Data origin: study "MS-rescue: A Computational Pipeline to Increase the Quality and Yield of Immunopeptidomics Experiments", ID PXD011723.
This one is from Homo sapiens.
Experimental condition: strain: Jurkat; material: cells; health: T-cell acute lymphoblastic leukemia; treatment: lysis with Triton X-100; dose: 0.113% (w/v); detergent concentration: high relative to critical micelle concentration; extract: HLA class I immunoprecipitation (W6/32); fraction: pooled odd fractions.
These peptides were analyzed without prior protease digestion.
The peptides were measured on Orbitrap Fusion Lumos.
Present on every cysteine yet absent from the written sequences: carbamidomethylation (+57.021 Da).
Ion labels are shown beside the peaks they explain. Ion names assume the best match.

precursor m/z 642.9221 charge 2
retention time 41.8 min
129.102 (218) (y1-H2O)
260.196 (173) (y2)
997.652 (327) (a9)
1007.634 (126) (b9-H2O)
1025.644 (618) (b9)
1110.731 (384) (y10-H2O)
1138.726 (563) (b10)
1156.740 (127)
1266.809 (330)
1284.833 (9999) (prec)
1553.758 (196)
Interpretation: RTVLKNLSLLK
Probability correct: 0.60